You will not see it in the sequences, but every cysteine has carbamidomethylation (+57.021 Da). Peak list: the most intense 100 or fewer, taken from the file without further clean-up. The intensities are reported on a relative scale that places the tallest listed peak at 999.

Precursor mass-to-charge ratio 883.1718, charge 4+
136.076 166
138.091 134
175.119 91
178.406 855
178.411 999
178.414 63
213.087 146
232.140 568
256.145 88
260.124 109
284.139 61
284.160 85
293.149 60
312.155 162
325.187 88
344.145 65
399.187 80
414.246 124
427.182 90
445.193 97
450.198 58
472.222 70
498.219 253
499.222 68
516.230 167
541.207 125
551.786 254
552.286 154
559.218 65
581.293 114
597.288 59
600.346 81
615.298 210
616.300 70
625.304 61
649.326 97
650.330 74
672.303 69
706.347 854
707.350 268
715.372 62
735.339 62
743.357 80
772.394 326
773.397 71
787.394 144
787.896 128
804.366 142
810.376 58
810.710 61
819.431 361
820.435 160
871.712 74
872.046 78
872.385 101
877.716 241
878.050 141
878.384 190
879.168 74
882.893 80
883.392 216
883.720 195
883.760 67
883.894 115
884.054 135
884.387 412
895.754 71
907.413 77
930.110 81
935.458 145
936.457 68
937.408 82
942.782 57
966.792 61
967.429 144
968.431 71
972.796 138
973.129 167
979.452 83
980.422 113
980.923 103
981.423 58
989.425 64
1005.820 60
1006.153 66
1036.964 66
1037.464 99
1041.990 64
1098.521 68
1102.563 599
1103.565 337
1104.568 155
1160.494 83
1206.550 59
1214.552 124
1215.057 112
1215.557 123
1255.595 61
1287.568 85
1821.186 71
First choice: DDLTAVQGTTPYTHSNPGTPINM[Oxidation]PWLGSTQTGR
Conf.: 0.99
PTMs: oxidation on M23
Formula: C151H233N43O53S
Calculated mass: 3528.6580 Da
Intensity explained: 42%
From protein: DmX-like protein 1 (DMXL1, Q9Y485)
Species: Homo sapiens
Order not shown by the fragments: D1-L3, G8-T19, P20-N22, P24-W25, S28-T31
Peaks accounted for:
m/z 706.347: y7
m/z 1102.563: y10
m/z 232.140: y2
m/z 819.431: y8
m/z 1103.565: y10 isotope
m/z 707.350: y7 isotope
m/z 551.786: y10²⁺
m/z 498.219: b5-H2O
m/z 615.298: b6
m/z 516.230: b5
m/z 136.076: imm. Y
m/z 820.435: y8 isotope
m/z 1104.568: y10 2nd isotope
m/z 552.286: y10²⁺ isotope
m/z 787.394: y14²⁺
m/z 787.896: y14²⁺ isotope
m/z 1214.552: b23²⁺
m/z 1215.557: b23²⁺ 2nd isotope
m/z 1215.057: b23²⁺ isotope
m/z 260.124: int GTT
m/z 649.326: y6
m/z 445.193: b4
m/z 175.119: y1
m/z 427.182: b4-H2O
m/z 325.187: int PIN
m/z 743.357: b7
m/z 650.330: y6 isotope
m/z 616.300: b6 isotope
m/z 472.222: int PINM[Oxidation]
m/z 499.222: b5-H2O isotope
m/z 344.145: b3
m/z 1255.595: y23-H2O²⁺
m/z 625.304: y11²⁺
m/z 597.288: b6-H2O

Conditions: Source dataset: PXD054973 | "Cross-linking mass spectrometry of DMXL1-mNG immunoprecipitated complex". The sample was sourced from Homo sapiens. Experimental condition: strain: U2OS; material: cells; genotype: DMXL1-mNeonGreen tagged; extract: anti-mNeonGreen immunoprecipitate, DSSO cross-linked peptides. Digestion was done with trypsin. Note that the data were acquired on Orbitrap Fusion Lumos with HCD fragmentation.